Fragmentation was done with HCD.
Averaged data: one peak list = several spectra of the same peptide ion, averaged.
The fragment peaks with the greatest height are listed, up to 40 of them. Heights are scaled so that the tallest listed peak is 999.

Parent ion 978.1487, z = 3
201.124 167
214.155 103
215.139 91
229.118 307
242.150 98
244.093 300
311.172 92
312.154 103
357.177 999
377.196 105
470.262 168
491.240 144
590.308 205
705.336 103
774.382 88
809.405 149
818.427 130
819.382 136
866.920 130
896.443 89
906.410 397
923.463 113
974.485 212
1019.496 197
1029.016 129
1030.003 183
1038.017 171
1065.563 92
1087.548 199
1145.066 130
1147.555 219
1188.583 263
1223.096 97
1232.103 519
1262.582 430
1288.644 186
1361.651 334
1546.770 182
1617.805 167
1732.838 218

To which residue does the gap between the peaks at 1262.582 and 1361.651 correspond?
For a gap of 99.069, the match is valine (V), with residue mass 99.068.

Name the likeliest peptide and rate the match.
IDQLSSDVQTLNAK[+58.0055]VDQLSNDVNAMR
Chance of being right: 99%
Not ruled out: none in contention

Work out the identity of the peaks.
[(357.18, "b3+"), (1232.10, "y22++"), (1262.58, "y11+"), (906.41, "y8+"), (1361.65, "y12+"), (229.12, "b2+"), (244.09, "DQ internal"), (1188.58, "y21++"), (1147.56, "y10+"), (1732.84, "y15+"), (590.31, "y5+"), (1019.50, "y9+"), (1288.64, "y23++"), (1038.02, "y18++"), (470.26, "b4+"), (201.12, "a2+"), (491.24, "y4+"), (819.38, "y7+"), (1145.07, "y20++"), (866.92, "y15++"), (1029.02, "y18-H2O++"), (923.46, "y16++"), (377.20, "y3+"), (705.34, "y6+"), (214.16, "QL-CO internal"), (242.15, "QL internal"), (1223.10, "y22-H2O++"), (215.14, "TL internal"), (774.38, "y13++")]

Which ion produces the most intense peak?
m/z 357.177 is due to b3+, that is, the first 3 residues (IDQ), charge 1+.

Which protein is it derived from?
Major outer membrane lipoprotein Lpp (lpp, P69776), residues 27 to 52.

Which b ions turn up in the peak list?
b2, b3 and b4.